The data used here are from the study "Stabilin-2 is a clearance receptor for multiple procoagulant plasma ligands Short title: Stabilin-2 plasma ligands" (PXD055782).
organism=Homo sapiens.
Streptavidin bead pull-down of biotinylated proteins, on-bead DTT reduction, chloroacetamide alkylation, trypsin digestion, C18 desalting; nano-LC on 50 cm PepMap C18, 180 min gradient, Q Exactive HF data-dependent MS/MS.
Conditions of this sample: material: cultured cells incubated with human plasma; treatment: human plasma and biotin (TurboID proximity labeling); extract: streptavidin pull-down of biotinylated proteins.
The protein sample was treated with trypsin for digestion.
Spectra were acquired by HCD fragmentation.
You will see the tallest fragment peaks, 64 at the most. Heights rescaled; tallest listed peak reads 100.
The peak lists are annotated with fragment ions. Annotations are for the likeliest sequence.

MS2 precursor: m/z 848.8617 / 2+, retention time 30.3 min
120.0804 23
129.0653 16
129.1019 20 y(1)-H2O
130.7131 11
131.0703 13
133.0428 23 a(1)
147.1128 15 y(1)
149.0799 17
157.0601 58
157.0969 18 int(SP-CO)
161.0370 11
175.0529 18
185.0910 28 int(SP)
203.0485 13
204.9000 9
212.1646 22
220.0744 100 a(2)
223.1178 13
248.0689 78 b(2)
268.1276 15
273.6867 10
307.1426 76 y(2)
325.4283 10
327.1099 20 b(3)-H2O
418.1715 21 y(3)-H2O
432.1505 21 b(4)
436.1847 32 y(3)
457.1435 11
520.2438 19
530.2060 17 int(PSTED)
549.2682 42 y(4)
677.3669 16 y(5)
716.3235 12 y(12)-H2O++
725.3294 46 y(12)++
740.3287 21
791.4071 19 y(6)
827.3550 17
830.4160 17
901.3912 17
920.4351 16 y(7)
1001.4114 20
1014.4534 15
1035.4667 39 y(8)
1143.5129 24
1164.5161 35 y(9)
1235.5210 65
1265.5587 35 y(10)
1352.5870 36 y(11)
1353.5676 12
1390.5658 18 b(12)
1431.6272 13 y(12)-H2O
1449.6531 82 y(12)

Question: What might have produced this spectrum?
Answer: C[Carbamidomethyl]SPSTEDENKLEC[Carbamidomethyl]K - 0.99

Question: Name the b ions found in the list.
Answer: b2, b4 and b12.

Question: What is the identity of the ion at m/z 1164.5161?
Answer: The peak at m/z 1164.5161 is assigned to y(9), which represents the last 9 residues (EDENKLECK), charge 1+.

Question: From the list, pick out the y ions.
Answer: y1, y2, y3, y4, y5, y6, y7, y8, y9, y10, y11 and y12.

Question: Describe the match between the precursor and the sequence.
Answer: The computed m/z is 848.8613; the error is therefore +0.5 ppm.